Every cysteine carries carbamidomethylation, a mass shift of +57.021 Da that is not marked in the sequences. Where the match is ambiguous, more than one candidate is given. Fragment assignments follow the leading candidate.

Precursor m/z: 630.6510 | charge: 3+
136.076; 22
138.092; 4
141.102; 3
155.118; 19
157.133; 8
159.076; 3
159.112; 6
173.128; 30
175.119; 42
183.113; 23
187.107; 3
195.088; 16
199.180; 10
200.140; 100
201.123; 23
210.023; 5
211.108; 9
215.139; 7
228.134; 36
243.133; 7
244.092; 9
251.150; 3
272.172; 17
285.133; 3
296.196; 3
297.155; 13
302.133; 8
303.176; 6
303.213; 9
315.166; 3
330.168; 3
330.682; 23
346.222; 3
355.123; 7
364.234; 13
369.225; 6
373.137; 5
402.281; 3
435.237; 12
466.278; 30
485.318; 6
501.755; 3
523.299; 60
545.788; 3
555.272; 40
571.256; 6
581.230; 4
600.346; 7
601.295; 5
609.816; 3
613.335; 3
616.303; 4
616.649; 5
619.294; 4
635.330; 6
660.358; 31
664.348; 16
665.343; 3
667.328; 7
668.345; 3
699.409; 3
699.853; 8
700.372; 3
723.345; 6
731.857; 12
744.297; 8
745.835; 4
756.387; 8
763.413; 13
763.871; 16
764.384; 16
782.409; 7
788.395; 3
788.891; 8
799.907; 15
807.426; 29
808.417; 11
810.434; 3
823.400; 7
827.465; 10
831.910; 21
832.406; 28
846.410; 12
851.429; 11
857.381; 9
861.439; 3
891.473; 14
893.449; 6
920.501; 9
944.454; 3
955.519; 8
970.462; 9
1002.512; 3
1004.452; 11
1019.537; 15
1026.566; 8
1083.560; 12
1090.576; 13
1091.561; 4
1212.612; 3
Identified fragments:
- y1 +R, 175.12
- y2 +K, 303.21
- y3 +V, 402.28
- y5 +DM[Oxidation], 664.35
- y6 +V, 763.41
- y7 +Q, 891.47
- y8 +Q, 1019.54
- y9 +A, 1090.58
- y9 2+, 545.79
- y10 2+ +Q, 609.82
- y11 2+ +D, 667.33
- y12 2+ +E, 731.86
- y13 2+ +I, 788.40
- y14 2+ +S, 831.91
- b2 +NL, 228.13
- b3 +S, 315.17
- y4-CH4SO, 485.32
- y5-CH4SO, 600.35
- y8-NH3, 1002.51
- y8-NH3 2+, 501.76
- y9-CH4SO, 1026.57
- y11-CH4SO 2+, 635.33
- y12-CH4SO 2+, 699.85
- y12-NH3 2+, 723.35
- y14-CH4SO 2+, 799.91
- y14-NH3 2+, 823.40
- b2-NH3, 211.11
- b3-H2O, 297.16
- a2, 200.14
- internal SIE, 330.17
- internal EDQ-H2O, 355.12
- internal EDQ, 373.14
- y14 2+ M+1, 832.41
Candidates:
- NLSIEDQAQQVDM[Oxidation]VKR, probability 0.99
Chemical formula: C77H132N24O29S | Precursor error: -0.1 ppm | Backbone bonds with an ion: 13 of 15 | Source protein: Inosine-5'-monophosphate dehydrogenase (guaB, Q0RRL5) | Organism: Frankia alni

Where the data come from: Sample from Frankia alni ACN14a. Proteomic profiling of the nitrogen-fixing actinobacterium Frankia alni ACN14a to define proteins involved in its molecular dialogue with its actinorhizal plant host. Digestion: trypsin. MS used: Q Exactive.